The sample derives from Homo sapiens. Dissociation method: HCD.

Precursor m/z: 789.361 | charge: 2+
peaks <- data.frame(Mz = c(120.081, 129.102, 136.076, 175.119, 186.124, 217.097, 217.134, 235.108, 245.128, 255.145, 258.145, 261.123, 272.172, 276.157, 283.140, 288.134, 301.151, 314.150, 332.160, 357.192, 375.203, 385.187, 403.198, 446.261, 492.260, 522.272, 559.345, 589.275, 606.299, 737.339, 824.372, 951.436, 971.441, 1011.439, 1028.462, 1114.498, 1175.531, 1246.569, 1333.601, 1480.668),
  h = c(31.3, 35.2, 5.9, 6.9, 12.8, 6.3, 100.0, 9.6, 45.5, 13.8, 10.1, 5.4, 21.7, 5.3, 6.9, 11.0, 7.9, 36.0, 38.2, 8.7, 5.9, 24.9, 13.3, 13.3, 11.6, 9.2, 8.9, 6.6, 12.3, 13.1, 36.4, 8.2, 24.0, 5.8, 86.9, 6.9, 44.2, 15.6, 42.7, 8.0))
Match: PFSAFGFSMNGYPR, probability 0.99
Theoretical neutral mass: 1576.7133 Da | Intensity explained: 82% | Precursor neutral mass: 1576.707 Da
Ions assigned: immonium F at 120.081, immonium Y at 136.076, y1 at 175.119, internal-FS-H2O at 217.097, a2 at 217.134, internal-FS at 235.108, b2 at 245.128, y2-NH3 at 255.145, internal-YP at 261.123, y2 at 272.172, b3-H2O at 314.150, b3 at 332.160, a4 at 375.203, b4-H2O at 385.187, b4 at 403.198, y4 at 492.260, b6-H2O at 589.275, y5 at 606.299, y6 at 737.339, y7 at 824.372, y8 at 971.441, y9-NH3 at 1011.439, y9 at 1028.462, y10 at 1175.531, y11 at 1246.569, y12 at 1333.601, y13 at 1480.668